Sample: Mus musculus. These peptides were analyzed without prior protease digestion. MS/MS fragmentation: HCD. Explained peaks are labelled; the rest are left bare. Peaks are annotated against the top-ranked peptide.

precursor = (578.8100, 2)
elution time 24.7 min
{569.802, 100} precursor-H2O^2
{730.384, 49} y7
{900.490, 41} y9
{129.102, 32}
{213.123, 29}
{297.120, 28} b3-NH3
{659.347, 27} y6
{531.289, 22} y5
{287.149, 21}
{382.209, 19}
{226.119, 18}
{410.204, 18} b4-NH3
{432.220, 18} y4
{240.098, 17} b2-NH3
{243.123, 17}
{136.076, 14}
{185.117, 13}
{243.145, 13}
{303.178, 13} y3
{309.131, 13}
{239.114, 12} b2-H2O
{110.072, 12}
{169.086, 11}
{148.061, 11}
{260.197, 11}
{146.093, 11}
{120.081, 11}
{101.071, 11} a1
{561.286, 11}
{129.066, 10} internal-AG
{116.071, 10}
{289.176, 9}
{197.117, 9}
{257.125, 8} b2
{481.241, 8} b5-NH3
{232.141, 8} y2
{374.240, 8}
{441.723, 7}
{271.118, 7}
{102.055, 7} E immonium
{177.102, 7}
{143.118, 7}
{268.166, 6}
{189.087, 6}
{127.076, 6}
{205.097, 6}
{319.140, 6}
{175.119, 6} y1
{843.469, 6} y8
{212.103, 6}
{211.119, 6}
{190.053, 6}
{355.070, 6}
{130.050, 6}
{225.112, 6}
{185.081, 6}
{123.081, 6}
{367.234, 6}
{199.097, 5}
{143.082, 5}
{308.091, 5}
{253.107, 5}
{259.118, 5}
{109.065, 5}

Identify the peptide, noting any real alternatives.
QQGLAQVEAGR
Confidence in the match: 0.99
Other possibilities: none

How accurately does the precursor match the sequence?
The m/z should be 578.8071 in theory, so the error is +5.0 ppm.

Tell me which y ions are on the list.
y1, y2, y3, y4, y5, y6, y7, y8 and y9.